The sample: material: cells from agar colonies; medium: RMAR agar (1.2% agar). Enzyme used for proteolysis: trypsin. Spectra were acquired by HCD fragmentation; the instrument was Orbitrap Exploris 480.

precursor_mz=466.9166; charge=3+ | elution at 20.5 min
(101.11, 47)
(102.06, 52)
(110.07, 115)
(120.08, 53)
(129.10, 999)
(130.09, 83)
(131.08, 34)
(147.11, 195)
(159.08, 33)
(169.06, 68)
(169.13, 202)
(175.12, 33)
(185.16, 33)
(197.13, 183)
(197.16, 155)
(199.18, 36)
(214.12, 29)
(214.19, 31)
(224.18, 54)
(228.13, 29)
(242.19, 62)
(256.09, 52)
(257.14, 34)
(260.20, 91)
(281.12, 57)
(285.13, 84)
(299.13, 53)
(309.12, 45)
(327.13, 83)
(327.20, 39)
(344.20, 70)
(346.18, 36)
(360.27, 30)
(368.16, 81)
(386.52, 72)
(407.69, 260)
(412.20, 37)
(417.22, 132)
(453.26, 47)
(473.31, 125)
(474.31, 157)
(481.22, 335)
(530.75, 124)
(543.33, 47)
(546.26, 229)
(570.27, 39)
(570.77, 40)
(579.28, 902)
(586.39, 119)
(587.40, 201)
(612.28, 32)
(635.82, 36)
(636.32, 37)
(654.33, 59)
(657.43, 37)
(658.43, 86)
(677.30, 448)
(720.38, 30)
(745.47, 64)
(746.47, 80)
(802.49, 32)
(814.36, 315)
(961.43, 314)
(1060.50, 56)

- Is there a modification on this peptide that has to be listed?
  No, there is none to report.

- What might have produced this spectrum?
  KIPVFHMEAGNR
Est. probability: 99%

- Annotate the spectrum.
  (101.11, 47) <a1+>
(102.06, 52) <immonium E>
(110.07, 115) <immonium H>
(120.08, 53) <immonium F>
(129.10, 999) <?>
(130.09, 83) <?>
(131.08, 34) <?>
(147.11, 195) <?>
(159.08, 33) <?>
(169.06, 68) <?>
(169.13, 202) <internal PV-CO>
(175.12, 33) <y1+>
(185.16, 33) <?>
(197.13, 183) <internal PV>
(197.16, 155) <?>
(199.18, 36) <?>
(214.12, 29) <?>
(214.19, 31) <a2+>
(224.18, 54) <b2-H2O+>
(228.13, 29) <?>
(242.19, 62) <b2+>
(256.09, 52) <?>
(257.14, 34) <internal FH-CO>
(260.20, 91) <?>
(281.12, 57) <?>
(285.13, 84) <internal FH>
(299.13, 53) <?>
(309.12, 45) <?>
(327.13, 83) <?>
(327.20, 39) <?>
(344.20, 70) <internal PVF>
(346.18, 36) <y3+>
(360.27, 30) <?>
(368.16, 81) <?>
(386.52, 72) <y10+++>
(407.69, 260) <y7++>
(412.20, 37) <?>
(417.22, 132) <y4+>
(453.26, 47) <?>
(473.31, 125) <?>
(474.31, 157) <?>
(481.22, 335) <y8++>
(530.75, 124) <y9++>
(543.33, 47) <?>
(546.26, 229) <y5+>
(570.27, 39) <y10-H2O++>
(570.77, 40) <y10-NH3++>
(579.28, 902) <y10++>
(586.39, 119) <?>
(587.40, 201) <?>
(612.28, 32) <?>
(635.82, 36) <y11++>
(636.32, 37) <y11++ 13C>
(654.33, 59) <?>
(657.43, 37) <?>
(658.43, 86) <?>
(677.30, 448) <y6+>
(720.38, 30) <?>
(745.47, 64) <?>
(746.47, 80) <?>
(802.49, 32) <?>
(814.36, 315) <y7+>
(961.43, 314) <y8+>
(1060.50, 56) <y9+>